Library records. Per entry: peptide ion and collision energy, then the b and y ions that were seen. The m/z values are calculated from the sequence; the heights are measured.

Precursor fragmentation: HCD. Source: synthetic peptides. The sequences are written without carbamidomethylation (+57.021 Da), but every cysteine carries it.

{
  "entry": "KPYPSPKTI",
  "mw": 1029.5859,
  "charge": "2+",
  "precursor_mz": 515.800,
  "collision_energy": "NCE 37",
  "ms2": [[132.102, 120, "y1"], [226.155, 1000, "b2"], [233.150, 280, "y2"], [321.695, 20, "y6^2+"], [361.245, 50, "y3"], [389.218, 240, "b3"], [450.253, 60, "b8^2+"], [458.297, 320, "y4"], [486.271, 40, "b4"], [545.329, 70, "y5"], [573.303, 380, "b5"], [642.382, 260, "y6"], [670.356, 100, "b6"], [798.451, 220, "b7"], [805.445, 110, "y7"], [899.499, 20, "b8"], [902.498, 100, "y8"]]
}

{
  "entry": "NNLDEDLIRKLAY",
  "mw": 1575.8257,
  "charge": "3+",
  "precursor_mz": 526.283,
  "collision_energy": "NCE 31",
  "ms2": [[182.081, 210, "y1"], [229.093, 390, "b2"], [253.118, 150, "y2"], [325.703, 20, "y5^2+"], [342.177, 80, "b3"], [366.202, 20, "y3"], [382.245, 40, "y6^2+"], [438.787, 210, "y7^2+"], [494.297, 30, "y4"], [496.300, 210, "y8^2+"], [560.822, 590, "y9^2+"], [618.335, 1000, "y10^2+"], [650.398, 70, "y5"], [674.877, 490, "y11^2+"], [731.899, 110, "y12^2+"], [763.482, 50, "y6"], [876.567, 30, "y7"], [991.594, 40, "y8"], [1120.636, 20, "y9"], [1235.663, 20, "y10"]]
}

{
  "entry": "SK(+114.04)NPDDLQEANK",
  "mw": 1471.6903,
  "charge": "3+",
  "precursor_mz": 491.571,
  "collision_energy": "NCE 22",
  "ms2": [[147.113, 130, "y1"], [261.156, 90, "y2"], [271.140, 90, "b4^2+"], [295.151, 130, "y5^2+"], [328.654, 250, "b5^2+"], [330.177, 280, "b2"], [332.193, 150, "y3"], [351.693, 130, "y6^2+"], [386.167, 280, "b6^2+"], [409.206, 60, "y7^2+"], [442.709, 220, "b7^2+"], [444.220, 470, "b3"], [461.235, 720, "y4"], [506.738, 180, "b8^2+"], [515.246, 370, "y9^2+"], [541.273, 30, "b4"], [572.267, 540, "y10^2+"], [589.294, 1000, "y5"], [606.778, 40, "b10^2+"], [656.300, 90, "b5"], [702.378, 210, "y6"], [771.327, 890, "b6"], [817.405, 340, "y7"], [884.411, 160, "b7"]]
}